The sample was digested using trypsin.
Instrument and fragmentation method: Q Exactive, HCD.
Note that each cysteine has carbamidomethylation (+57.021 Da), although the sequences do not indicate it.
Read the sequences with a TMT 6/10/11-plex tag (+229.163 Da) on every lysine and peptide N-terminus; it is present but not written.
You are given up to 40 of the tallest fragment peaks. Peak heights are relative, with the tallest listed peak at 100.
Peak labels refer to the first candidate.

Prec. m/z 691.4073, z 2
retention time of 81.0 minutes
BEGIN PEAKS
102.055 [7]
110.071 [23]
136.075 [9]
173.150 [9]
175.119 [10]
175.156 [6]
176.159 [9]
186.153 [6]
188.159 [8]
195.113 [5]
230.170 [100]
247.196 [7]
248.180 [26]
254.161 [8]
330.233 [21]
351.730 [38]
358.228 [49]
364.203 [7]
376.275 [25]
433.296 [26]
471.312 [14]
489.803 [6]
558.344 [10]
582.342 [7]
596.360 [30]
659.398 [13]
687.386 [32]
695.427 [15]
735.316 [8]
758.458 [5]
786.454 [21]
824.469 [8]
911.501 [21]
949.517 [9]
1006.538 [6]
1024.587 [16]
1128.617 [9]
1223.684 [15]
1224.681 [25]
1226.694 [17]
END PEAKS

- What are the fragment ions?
  - y1, 376.275
- y2, 433.296
- y3, 596.360
- y4, 695.427
- y5, 824.469
- y6, 911.501
- y7, 1024.587
- b1, 358.228
- b2, 471.312
- b3, 558.344
- b4, 687.386
- b5, 786.454
- b6, 949.517
- b7, 1006.538
- a1, 330.233
- a5, 758.458
- imm E, 102.055
- imm Y, 136.075
- tag ion, 230.170

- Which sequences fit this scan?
  QLSEVYGK (prob. 0.99)

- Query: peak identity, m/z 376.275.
  The signal at m/z 376.275 is annotated y1: the last residue (K), charge 1+.